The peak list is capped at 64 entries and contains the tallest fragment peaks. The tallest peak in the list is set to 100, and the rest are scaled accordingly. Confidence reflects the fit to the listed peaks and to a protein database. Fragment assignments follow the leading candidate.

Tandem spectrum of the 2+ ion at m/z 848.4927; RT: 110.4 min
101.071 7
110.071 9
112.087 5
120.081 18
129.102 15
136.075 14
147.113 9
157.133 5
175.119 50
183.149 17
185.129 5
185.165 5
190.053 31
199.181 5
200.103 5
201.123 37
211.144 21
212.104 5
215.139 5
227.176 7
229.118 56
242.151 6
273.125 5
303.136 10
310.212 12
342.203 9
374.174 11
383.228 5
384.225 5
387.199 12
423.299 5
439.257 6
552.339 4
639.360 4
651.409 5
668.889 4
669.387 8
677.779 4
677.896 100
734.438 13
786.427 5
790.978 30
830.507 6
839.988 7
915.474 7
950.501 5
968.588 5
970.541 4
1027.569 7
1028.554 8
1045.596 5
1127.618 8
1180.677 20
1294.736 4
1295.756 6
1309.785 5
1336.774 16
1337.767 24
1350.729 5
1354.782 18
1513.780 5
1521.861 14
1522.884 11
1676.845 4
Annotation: 677.896 [y11^2] | 229.118 [b2] | 175.119 [y1] | 201.123 [a2] | 790.978 [y13^2] | 1337.767 [y11-NH3] | 211.144 [int(IP)] | 120.081 [Imm-F] | 1354.782 [y11] | 183.149 [int(IP-CO)] | 1336.774 [y11-H2O] | 1521.861 [b13] | 734.438 [y12^2] | 310.212 [int(PLV)] | 387.199 [y3] | 342.203 [b3] | 669.387 [y11-NH3^2] | 1028.554 [y8-NH3] | 1127.618 [y9-NH3] | 839.988 [precursor-NH3^2] | 1027.569 [y8-H2O] | 915.474 [y7-NH3] | 227.176 [int(II)] | 439.257 [b4] | 651.409 [b6] | 786.427 [y6-NH3] | 1309.785 [b11] | 199.181 [int(II-CO)] | 112.087 [Imm-R-NH3] | 423.299 [int(IPLV)] | 639.360 [y5-NH3] | 668.889 [y11-H2O^2] | 552.339 [b5]
Top hit: DIIPLVLEFLRPDR
Est. probability: 99%
Modifications: none
Formula: C79H130N20O21
Calculated monoisotopic mass: 1694.9719 Da
Precursor error: -0.6 ppm
Bonds covered: 8 of 13
Protein's organism: Homo sapiens
Stretches of unproven order: L7-R11, P12-D13

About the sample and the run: Sample organism: Homo sapiens. Sample details: strain: VCaP; material: prostate cancer cell line. Protein digestion was performed with trypsin. MS instrument: Q Exactive Plus | fragmentation: HCD.